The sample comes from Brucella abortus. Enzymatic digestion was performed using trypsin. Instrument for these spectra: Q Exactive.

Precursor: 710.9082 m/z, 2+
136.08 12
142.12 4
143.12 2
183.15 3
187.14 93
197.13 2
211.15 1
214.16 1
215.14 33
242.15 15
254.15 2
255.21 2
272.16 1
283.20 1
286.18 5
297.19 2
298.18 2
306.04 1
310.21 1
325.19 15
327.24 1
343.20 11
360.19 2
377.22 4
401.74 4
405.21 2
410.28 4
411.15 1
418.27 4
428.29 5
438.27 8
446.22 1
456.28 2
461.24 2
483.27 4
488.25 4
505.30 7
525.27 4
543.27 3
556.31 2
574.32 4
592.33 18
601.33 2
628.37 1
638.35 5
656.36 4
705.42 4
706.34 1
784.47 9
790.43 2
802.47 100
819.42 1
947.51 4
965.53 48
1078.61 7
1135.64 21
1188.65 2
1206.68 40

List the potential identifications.
TIAGLYPISSGTLK
Posterior probability: 99%

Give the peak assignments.
136.08 imm Y, 183.15 int PI-28, 187.14 a2, 197.13 b2-18, 211.15 int PI, 215.14 b2, 242.15 int IAG, 254.15 int GTL-18, 272.16 int GTL, 286.18 b3, 298.18 int PIS, 325.19 b4-18, 343.20 b4, 401.74 y8^2, 418.27 y4, 428.29 a5, 438.27 b5-18, 456.28 b5, 461.24 int YPIS, 483.27 y9^2, 505.30 y5, 574.32 y6-18, 592.33 y6, 601.33 b6-18, 705.42 y7, 802.47 y8, 947.51 y9-18, 965.53 y9, 1078.61 y10, 1135.64 y11, 1206.68 y12

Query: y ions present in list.
y4, y5, y6, y7, y8, y9, y10, y11 and y12.

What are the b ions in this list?
b2, b3, b4 and b5.

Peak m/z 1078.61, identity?
m/z 1078.61 represents y10, namely the last 10 residues (LYPISSGTLK), charge 1+.

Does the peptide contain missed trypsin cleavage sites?
None were missed.